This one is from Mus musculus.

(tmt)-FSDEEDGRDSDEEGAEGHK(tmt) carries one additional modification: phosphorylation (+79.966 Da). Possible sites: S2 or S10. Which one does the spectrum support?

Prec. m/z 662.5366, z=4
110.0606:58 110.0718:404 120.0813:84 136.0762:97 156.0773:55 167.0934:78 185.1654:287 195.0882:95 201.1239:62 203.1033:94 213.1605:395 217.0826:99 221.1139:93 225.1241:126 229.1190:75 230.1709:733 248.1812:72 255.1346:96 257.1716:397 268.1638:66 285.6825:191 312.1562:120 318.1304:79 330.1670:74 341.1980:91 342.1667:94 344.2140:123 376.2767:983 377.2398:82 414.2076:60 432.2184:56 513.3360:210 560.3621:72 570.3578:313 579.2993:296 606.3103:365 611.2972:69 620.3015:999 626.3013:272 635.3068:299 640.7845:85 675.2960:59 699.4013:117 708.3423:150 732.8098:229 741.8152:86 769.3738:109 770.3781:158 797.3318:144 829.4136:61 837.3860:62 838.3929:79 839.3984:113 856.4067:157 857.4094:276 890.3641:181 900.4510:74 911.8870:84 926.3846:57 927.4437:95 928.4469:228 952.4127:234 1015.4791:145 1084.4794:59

The peptide is (tmt)-FSDEEDGRDS(ph)DEEGAEGHK(tmt); the site is S10. With the modification on S10 there is a fit to b(3) at 579.2993, b(4) at 708.3423 and b(6) at 952.4127; with it on S2 there is not.

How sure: 99%
Peaks accounted for: 376.2767 is y(1); 513.3360 is y(2); 257.1716 is y(2)(2+); 570.3578 is y(3); 285.6825 is y(3)(2+); 699.4013 is y(4); 377.2398 is b(1); 579.2993 is b(3); 708.3423 is b(4); 837.3860 is b(5); 952.4127 is b(6); 640.7845 is b(9)(2+); 341.1980 is y(4)-18(2+); 635.3068 is y(10)-98(2+); 675.2960 is b(10)-98(2+); 732.8098 is b(11)-98(2+); 797.3318 is b(12)-98(2+); 890.3641 is b(14)-98(2+); 167.0934 is int. GH-28; 195.0882 is int. GH; 110.0718 is immonium H; 120.0813 is immonium F; 230.1709 is tag ion